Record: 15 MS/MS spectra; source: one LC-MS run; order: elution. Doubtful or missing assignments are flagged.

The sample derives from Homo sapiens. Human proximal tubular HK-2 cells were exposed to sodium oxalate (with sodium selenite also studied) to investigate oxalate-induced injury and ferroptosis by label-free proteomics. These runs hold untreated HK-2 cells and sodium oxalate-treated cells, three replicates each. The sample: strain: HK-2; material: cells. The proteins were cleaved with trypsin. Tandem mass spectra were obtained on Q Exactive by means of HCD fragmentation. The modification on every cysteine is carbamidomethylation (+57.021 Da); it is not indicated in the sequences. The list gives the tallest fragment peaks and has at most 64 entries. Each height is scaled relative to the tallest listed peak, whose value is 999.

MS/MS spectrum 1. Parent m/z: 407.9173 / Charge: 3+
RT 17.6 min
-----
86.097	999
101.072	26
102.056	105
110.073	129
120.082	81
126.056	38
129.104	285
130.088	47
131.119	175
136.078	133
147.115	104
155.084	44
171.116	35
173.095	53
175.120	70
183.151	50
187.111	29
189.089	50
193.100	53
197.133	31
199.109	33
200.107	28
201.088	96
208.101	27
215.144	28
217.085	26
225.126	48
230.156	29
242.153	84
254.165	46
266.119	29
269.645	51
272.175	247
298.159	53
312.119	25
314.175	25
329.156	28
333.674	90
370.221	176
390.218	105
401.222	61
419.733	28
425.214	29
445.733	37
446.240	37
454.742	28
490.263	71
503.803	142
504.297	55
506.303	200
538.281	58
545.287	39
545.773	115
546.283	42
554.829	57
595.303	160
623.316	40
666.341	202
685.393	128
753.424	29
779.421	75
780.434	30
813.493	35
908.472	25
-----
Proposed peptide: IPPTKPEIQAK, probability 0.85; or none of these, probability 0.15
Explained peaks: [(86.097, "imm L/I"), (101.072, "imm Q"), (102.056, "imm E"), (129.104, "y1-H2O"), (130.088, "y1-NH3"), (147.115, "y1"), (183.151, "a2"), (230.156, "y4(2+)"), (370.221, "y10(3+)"), (506.303, "y9(2+)"), (554.829, "y10(2+)"), (685.393, "y6"), (813.493, "y7")]

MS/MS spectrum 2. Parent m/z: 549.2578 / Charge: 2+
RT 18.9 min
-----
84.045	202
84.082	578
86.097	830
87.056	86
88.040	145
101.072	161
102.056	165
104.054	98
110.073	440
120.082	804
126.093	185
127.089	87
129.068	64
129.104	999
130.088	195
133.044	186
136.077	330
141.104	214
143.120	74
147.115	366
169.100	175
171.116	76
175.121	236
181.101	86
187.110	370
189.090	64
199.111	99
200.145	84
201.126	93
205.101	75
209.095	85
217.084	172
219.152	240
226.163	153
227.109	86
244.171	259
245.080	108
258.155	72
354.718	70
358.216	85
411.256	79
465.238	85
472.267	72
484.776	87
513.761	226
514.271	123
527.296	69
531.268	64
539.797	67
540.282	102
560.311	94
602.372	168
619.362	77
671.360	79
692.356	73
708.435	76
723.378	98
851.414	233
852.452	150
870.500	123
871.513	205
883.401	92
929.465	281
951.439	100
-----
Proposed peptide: DVCYADVQK, probability 0.70; or none of these, probability 0.30
Explained peaks: [(84.045, "imm Q-NH3"), (84.082, "imm K-NH3"), (88.040, "a1"), (101.072, "imm Q"), (129.104, "y1-H2O"), (130.088, "y1-NH3"), (133.044, "imm C(cam)"), (136.077, "imm Y"), (147.115, "y1"), (187.110, "a2"), (560.311, "y5"), (723.378, "y6"), (883.401, "y7")]

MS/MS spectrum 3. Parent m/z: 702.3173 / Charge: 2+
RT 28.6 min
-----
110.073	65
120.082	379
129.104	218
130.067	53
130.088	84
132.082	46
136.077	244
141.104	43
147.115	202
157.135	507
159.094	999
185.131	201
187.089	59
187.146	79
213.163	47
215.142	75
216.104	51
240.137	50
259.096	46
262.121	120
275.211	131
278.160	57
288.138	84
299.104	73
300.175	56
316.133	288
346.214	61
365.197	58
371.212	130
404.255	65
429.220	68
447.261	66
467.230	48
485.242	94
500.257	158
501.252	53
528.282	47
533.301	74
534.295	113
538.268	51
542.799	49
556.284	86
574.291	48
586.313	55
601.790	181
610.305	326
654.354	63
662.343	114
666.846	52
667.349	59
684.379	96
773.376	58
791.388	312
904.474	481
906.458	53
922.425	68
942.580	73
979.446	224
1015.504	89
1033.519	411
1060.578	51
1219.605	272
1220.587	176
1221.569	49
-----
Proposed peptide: GGFYGGCNEALMK, probability 0.70; or none of these, probability 0.30
Explained peaks: [(120.082, "imm F"), (129.104, "y1-H2O"), (130.088, "y1-NH3"), (136.077, "imm Y"), (147.115, "y1"), (262.121, "b3"), (574.291, "y5-NH3"), (922.425, "y8"), (979.446, "y9")]

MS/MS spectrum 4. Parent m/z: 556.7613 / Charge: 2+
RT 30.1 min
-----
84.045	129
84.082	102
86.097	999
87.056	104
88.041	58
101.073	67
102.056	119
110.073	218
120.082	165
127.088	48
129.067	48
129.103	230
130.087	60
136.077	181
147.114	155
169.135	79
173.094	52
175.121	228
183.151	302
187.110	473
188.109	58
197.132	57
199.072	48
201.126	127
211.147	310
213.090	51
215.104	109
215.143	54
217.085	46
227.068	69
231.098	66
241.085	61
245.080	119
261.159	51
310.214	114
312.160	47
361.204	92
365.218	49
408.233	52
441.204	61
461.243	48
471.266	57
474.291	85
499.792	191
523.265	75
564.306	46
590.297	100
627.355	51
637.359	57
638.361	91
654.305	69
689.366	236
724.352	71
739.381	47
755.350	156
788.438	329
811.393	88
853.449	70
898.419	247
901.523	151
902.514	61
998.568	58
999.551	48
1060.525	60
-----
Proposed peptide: DVSSCEIFR, probability 0.75; or none of these, probability 0.25
Explained peaks: [(84.045, "imm E-H2O"), (86.097, "imm L/I"), (88.041, "a1"), (102.056, "imm E"), (120.082, "imm F"), (175.121, "y1"), (187.110, "a2"), (215.104, "b2"), (441.204, "y7-NH3(2+)"), (724.352, "y5"), (811.393, "y6"), (898.419, "y7")]

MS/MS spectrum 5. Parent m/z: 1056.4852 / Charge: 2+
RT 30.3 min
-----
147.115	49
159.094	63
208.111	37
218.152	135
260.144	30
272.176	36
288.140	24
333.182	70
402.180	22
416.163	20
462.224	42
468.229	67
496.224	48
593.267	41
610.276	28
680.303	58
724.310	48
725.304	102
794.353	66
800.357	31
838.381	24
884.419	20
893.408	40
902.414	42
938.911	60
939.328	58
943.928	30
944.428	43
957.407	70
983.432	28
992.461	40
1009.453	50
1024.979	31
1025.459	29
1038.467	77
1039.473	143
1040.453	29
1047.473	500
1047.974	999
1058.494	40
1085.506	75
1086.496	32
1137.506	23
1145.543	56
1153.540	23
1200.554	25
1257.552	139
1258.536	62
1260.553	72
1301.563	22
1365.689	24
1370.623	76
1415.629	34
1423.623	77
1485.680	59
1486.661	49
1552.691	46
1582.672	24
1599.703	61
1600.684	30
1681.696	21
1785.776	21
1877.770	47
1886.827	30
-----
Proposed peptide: QPTWNDLGDKYNSMEDAK, probability 0.99
Explained peaks: [(147.115, "y1"), (159.094, "imm W"), (208.111, "b2-H2O"), (218.152, "y2"), (260.144, "internal TW-CO"), (288.140, "internal TW"), (333.182, "y3"), (402.180, "internal TWN"), (416.163, "internal WND"), (462.224, "y4"), (496.224, "b4-NH3"), (593.267, "y5"), (610.276, "b5-NH3"), (680.303, "y6"), (724.310, "b6-H2O"), (725.304, "b6-NH3"), (794.353, "y7"), (800.357, "y14(2+)"), (838.381, "b7-NH3"), (893.408, "y15(2+)"), (938.911, "b16-H2O(2+)"), (943.928, "y16(2+)"), (944.428, "y16(2+) M+1"), (957.407, "y8"), (983.432, "b17(2+)"), (992.461, "y17(2+)"), (1009.453, "b9-H2O"), (1047.473, "p-H2O(2+)"), (1047.974, "p-NH3(2+)"), (1085.506, "y9"), (1200.554, "y10"), (1257.552, "y11"), (1370.623, "y12"), (1415.629, "b12-NH3"), (1485.680, "y13"), (1582.672, "y14-NH3"), (1599.703, "y14"), (1785.776, "y15"), (1877.770, "b16-NH3"), (1886.827, "y16")]

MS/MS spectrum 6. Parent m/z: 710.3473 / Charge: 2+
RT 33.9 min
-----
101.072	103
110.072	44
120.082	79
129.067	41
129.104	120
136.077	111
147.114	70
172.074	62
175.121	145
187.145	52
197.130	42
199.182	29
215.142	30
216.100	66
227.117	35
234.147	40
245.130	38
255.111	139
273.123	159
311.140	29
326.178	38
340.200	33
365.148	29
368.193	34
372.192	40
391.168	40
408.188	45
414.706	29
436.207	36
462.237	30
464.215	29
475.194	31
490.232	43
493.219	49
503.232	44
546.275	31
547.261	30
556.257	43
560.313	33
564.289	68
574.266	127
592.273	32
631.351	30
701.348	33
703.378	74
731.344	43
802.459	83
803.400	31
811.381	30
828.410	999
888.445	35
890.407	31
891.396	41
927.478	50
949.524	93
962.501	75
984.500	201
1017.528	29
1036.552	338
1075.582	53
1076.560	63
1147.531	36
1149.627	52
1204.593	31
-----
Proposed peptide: GASGYGVPGPTWDR, probability 0.99
Explained peaks: [(101.072, "a2"), (129.067, "b2"), (136.077, "imm Y"), (175.121, "y1"), (197.130, "internal VP"), (216.100, "b3"), (255.111, "b4-H2O"), (273.123, "b4"), (365.148, "internal SGYG"), (414.706, "y7(2+)"), (475.194, "b6-H2O"), (493.219, "b6"), (574.266, "b7-H2O"), (592.273, "b7"), (701.348, "p-H2O(2+)"), (731.344, "y6"), (811.381, "y7-NH3"), (828.410, "y7"), (927.478, "y8"), (984.500, "y9"), (1204.593, "y11")]

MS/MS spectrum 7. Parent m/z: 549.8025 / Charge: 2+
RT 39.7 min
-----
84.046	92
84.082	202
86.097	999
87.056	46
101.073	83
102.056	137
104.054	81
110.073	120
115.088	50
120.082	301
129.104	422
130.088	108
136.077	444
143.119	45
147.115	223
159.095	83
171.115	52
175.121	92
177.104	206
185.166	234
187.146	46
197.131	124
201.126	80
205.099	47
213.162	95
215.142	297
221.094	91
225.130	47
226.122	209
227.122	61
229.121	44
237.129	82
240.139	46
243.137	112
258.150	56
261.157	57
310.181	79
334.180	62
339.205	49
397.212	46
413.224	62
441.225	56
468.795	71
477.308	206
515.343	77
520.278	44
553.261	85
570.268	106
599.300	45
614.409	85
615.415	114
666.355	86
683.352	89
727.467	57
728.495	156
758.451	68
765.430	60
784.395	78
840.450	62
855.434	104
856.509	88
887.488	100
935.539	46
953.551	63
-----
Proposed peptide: YGLVLYENK, probability 0.85; or none of these, probability 0.15
Explained peaks: [(84.046, "imm E-H2O"), (84.082, "imm K-NH3"), (86.097, "imm L/I"), (87.056, "imm N"), (102.056, "imm E"), (129.104, "y1-H2O"), (130.088, "y1-NH3"), (136.077, "imm Y"), (147.115, "y1"), (221.094, "b2"), (261.157, "y2"), (334.180, "b3"), (553.261, "y4"), (666.355, "y5"), (765.430, "y6"), (935.539, "y8")]

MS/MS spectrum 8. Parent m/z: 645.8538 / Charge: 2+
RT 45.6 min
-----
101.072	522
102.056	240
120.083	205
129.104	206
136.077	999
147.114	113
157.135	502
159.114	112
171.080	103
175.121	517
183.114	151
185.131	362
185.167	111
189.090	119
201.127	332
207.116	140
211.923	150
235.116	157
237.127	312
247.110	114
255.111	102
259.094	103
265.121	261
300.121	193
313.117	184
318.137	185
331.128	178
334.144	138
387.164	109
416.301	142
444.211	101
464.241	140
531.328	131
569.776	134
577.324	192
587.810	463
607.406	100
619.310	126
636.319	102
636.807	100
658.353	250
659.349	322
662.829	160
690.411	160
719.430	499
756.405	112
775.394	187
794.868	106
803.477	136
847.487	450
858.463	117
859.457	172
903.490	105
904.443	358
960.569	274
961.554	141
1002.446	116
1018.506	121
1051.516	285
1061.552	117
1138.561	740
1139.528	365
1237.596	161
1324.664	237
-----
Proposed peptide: DSQLQGQVLFR, probability 0.70; or none of these, probability 0.30
Explained peaks: [(101.072, "imm Q"), (120.083, "imm F"), (175.121, "y1"), (313.117, "b3-H2O"), (331.128, "b3"), (444.211, "b4"), (719.430, "y6"), (847.487, "y7"), (960.569, "y8")]

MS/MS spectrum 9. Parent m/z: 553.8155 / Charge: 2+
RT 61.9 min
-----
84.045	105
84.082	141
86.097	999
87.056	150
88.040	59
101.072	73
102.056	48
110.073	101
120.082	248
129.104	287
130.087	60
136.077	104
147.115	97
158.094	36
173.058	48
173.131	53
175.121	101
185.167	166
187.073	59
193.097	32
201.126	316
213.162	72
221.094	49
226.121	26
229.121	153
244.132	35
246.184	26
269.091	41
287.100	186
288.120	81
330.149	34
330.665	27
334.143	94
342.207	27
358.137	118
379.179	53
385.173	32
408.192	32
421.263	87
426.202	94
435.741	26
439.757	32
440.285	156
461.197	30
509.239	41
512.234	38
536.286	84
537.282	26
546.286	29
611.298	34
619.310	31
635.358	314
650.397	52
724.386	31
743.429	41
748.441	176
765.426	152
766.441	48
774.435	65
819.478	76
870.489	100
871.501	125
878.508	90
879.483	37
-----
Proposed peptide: DLIDFDKLK, probability 0.55; or none of these, probability 0.45
Explained peaks: [(84.082, "imm K-NH3"), (86.097, "imm L/I"), (88.040, "a1"), (120.082, "imm F"), (129.104, "y1-H2O"), (130.087, "y1-NH3"), (147.115, "y1"), (201.126, "a2"), (229.121, "b2"), (342.207, "b3"), (439.757, "y7(2+)"), (650.397, "y5"), (765.426, "y6"), (878.508, "y7")]

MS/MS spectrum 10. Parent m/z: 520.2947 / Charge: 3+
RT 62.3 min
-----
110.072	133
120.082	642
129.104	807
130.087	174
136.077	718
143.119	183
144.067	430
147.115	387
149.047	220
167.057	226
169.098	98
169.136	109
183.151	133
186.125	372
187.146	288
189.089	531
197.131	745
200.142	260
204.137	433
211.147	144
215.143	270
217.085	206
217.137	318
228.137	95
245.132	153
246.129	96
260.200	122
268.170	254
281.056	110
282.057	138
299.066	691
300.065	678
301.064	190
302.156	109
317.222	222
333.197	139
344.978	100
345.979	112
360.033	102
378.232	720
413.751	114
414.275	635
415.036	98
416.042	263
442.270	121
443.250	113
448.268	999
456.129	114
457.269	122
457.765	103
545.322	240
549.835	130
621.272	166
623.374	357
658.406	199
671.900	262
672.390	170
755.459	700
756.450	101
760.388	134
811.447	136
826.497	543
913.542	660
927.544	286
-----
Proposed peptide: DTPFGKPSDALILGK, probability 0.99
Explained peaks: [(120.082, "imm F"), (129.104, "y1-H2O"), (130.087, "y1-NH3"), (147.115, "y1"), (186.125, "y2-H2O"), (189.089, "a2"), (204.137, "y2"), (217.085, "b2"), (302.156, "internal PFG"), (317.222, "y3"), (333.197, "internal FGK"), (448.268, "y9-H2O(2+)"), (457.269, "y9(2+)"), (549.835, "y11(2+)"), (623.374, "y12(2+)"), (671.900, "y13(2+)"), (913.542, "y9")]

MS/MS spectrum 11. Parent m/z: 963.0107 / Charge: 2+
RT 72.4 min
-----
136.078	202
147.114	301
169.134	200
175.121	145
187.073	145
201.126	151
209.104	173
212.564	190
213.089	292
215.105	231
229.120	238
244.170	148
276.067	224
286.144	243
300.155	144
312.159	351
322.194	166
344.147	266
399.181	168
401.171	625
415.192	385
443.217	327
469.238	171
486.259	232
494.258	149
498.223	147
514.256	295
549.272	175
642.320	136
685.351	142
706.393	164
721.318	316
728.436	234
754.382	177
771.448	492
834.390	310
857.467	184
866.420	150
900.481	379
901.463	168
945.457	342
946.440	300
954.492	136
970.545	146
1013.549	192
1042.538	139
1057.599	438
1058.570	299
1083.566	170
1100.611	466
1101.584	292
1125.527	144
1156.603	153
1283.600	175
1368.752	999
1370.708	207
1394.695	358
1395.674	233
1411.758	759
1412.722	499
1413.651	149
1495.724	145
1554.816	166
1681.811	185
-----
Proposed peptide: VDIDAPDVSIEGPDAK[Carbamyl]LK, probability 0.30; or VDIDAPDVSIEGPDAKLK[Carbamyl], probability 0.10; or none of these, probability 0.60
Explained peaks under the best match: [(147.114, "y1"), (215.105, "b2"), (312.159, "internal PDV"), (344.147, "internal DID"), (443.217, "b4"), (486.259, "a5"), (514.256, "b5"), (706.393, "y13(2+)"), (771.448, "y7"), (900.481, "y8"), (954.492, "p-NH3(2+)"), (1013.549, "y9"), (1083.566, "y10-NH3"), (1100.611, "y10"), (1411.758, "y13")]

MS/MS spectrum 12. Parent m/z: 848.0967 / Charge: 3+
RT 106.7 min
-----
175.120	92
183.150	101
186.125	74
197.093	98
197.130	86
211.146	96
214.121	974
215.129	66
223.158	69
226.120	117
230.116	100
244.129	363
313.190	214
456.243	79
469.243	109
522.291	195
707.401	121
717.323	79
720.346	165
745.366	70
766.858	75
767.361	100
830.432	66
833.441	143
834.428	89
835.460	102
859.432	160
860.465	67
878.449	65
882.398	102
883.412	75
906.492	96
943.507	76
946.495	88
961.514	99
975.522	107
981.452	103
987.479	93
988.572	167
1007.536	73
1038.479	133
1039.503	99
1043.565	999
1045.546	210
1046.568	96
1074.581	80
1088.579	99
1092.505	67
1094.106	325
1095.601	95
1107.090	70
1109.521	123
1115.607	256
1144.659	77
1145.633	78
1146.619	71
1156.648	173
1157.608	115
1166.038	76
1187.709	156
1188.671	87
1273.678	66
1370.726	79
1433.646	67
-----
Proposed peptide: LDINLLDNVVN[Deamidated]CLYHGEGAQQR, probability 0.25; or LDINLLDNVVNCLYHGEGAQQ[Deamidated]R, probability 0.05; or LDINLLDNVVNCLYHGEGAQ[Deamidated]QR, probability 0.05; or none of these, probability 0.65
Explained peaks under the best match: [(175.120, "y1"), (456.243, "b4"), (717.323, "y12(2+)"), (745.366, "y7"), (766.858, "y13(2+)"), (767.361, "y13(2+) M+1"), (987.479, "y17(2+)"), (1092.505, "y19-NH3(2+)"), (1433.646, "y12")]

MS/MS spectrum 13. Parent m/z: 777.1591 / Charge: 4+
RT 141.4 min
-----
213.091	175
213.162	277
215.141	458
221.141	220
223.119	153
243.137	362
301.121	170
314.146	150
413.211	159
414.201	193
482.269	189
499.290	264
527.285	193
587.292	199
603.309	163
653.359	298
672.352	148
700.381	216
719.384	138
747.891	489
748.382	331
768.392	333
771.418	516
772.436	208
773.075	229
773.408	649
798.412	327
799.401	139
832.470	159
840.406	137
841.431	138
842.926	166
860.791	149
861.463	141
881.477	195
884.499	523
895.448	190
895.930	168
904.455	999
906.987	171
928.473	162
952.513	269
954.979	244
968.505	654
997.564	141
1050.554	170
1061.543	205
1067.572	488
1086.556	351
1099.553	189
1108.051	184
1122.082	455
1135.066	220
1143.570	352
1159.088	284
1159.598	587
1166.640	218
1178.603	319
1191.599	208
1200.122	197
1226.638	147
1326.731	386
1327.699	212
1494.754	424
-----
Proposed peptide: MGVEAVIALLEATPDTPACVVSLN[Deamidated]GNHAVR, probability 0.90
Explained peaks: [(213.091, "internal PD"), (213.162, "internal VI"), (215.141, "internal LE-CO"), (243.137, "internal LE"), (587.292, "b6"), (603.309, "y17(3+)"), (653.359, "y6"), (700.381, "b7"), (747.891, "y14(2+)"), (768.392, "y7"), (771.418, "b8"), (798.412, "y15(2+)"), (881.477, "y8"), (884.499, "b9"), (895.448, "y17-H2O(2+)"), (895.930, "y17-NH3(2+)"), (904.455, "y17(2+)"), (954.979, "y18(2+)"), (968.505, "y9"), (1050.554, "y10-NH3"), (1067.572, "y10"), (1159.088, "y22-H2O(2+)"), (1159.598, "y22-NH3(2+)"), (1166.640, "y11"), (1494.754, "y14")]

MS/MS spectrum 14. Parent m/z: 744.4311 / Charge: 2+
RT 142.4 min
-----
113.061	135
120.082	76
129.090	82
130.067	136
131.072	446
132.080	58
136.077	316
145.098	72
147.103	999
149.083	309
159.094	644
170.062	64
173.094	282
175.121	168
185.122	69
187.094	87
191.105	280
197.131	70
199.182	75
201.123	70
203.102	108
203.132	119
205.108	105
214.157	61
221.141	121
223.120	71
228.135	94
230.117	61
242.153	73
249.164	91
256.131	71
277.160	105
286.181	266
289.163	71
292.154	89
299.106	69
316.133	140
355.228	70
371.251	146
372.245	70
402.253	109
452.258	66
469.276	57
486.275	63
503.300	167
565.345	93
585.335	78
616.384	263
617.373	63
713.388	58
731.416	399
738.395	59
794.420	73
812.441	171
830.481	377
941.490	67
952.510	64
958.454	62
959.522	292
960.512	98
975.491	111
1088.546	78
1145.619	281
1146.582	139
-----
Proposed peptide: TALLDAAGVASLLTTA, probability 0.80; or none of these, probability 0.20
Explained peaks: [(145.098, "a2"), (173.094, "b2"), (191.105, "y2"), (286.181, "b3"), (292.154, "y3"), (585.335, "b6"), (713.388, "b8"), (952.510, "b11-H2O")]

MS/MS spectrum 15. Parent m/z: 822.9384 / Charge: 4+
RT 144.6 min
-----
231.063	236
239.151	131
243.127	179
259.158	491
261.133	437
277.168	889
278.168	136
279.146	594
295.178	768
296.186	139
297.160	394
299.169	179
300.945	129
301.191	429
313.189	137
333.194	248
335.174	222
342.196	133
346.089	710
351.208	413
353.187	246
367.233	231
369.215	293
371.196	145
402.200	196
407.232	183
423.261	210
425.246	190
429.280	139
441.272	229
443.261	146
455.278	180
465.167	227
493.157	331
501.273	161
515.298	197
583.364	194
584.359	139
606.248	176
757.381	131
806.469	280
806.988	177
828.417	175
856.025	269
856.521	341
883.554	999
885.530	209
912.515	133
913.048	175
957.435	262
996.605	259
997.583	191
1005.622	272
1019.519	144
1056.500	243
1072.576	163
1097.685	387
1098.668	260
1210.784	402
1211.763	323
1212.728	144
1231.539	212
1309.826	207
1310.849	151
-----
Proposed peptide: DDDFLGGAECSLGQIVSSQVLTLPLMLKPGK, probability 0.90
Explained peaks: [(231.063, "b2"), (301.191, "y3"), (346.089, "b3"), (402.200, "internal VSSQ"), (429.280, "y4"), (465.167, "a4"), (493.157, "b4"), (583.364, "internal PLMLK"), (606.248, "b5"), (806.469, "y15(2+)"), (856.025, "y16(2+)"), (856.521, "y16(2+) M+1"), (883.554, "y8"), (996.605, "y19-NH3(2+)"), (1097.685, "y10"), (1210.784, "y11"), (1309.826, "y12")]